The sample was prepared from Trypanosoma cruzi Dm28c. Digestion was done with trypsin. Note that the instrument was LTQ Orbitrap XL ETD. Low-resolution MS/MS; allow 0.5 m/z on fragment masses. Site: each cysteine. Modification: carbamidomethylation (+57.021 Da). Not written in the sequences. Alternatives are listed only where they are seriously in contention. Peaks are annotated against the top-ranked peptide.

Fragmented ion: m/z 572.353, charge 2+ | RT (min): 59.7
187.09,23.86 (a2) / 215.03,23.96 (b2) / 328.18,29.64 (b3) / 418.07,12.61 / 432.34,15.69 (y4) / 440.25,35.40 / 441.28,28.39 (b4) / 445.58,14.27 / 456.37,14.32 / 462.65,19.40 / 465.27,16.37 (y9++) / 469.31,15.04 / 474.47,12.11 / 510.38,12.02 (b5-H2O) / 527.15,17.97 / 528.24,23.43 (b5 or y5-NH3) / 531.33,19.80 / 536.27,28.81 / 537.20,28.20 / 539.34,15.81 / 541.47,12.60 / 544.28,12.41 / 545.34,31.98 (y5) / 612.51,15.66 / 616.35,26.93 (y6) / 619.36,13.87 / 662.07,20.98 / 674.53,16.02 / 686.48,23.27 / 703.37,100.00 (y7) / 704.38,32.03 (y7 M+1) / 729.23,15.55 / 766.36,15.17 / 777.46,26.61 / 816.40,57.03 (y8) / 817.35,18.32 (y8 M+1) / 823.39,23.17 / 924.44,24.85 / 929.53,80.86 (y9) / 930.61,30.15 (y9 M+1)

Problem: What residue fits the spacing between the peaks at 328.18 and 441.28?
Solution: Gap: 113.10 | Match: leucine or isoleucine (L/I) | Residue mass: 113.08

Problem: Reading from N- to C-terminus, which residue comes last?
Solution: The residue is lysine (K).

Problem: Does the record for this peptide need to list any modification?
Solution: None.

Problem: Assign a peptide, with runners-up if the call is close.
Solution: TLLLSAIDAVK
Certainty: confident, 99%

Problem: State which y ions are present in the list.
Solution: y4, y5, y6, y7, y8 and y9.

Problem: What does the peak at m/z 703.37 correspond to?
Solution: The peak at m/z 703.37 comes from y7, that is, the last 7 residues (SAIDAVK), charge 1+.

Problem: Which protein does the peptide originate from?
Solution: Nucleolar protein (TCDM_05566, V5BIK5), residues 377 to 387.

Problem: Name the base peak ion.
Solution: m/z 703.37: y7, the last 7 residues (SAIDAVK), charge 1+.